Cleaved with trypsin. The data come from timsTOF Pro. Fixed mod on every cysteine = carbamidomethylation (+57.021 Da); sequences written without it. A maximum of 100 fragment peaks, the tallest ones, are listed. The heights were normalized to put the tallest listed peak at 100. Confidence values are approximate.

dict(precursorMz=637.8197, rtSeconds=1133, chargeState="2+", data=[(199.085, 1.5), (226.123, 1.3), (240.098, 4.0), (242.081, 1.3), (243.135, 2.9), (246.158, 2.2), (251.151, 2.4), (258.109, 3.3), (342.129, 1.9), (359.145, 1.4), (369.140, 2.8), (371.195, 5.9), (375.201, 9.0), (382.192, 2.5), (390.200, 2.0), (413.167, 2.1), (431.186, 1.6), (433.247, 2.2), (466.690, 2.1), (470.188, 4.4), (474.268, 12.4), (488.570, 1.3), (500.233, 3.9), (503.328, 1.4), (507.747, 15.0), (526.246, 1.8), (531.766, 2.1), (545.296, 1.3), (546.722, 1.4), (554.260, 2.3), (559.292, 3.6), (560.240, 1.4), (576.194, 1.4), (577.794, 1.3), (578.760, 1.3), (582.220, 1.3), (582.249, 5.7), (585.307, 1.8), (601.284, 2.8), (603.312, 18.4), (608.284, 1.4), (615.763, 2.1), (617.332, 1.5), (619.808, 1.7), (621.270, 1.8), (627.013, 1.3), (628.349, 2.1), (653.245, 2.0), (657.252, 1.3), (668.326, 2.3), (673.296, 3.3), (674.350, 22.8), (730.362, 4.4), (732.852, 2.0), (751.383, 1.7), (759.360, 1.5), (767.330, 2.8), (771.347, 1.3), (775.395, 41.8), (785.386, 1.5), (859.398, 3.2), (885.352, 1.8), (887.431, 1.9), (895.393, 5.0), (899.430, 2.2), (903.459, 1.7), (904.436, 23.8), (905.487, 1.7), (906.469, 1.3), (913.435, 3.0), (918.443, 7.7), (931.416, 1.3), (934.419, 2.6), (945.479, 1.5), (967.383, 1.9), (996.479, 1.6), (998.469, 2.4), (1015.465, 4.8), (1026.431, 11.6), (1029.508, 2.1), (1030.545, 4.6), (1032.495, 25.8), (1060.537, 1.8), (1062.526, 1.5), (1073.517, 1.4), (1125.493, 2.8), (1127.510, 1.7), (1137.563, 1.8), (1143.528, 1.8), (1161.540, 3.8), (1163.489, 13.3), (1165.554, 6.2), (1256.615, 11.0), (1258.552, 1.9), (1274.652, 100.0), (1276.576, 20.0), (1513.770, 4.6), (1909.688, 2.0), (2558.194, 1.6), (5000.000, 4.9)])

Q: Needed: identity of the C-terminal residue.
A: R, arginine.

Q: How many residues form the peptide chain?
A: The peptide is 11 residues long.

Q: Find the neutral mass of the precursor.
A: Computed: 1273.625 Da. Method: (m/z − 1.00728) × 2.

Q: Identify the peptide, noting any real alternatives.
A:
#1 IEQETAEVEAR	0.99

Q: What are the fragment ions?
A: [(246.16, "y2"), (375.20, "y3"), (474.27, "y4"), (603.31, "y5"), (674.35, "y6"), (775.40, "y7"), (904.44, "y8"), (1032.50, "y9"), (1161.54, "y10"), (243.14, "b2"), (371.20, "b3"), (500.23, "b4"), (601.28, "b5"), (585.31, "y5-H2O"), (1015.47, "y9-NH3"), (507.75, "y9-H2O^2+"), (1143.53, "y10-H2O")]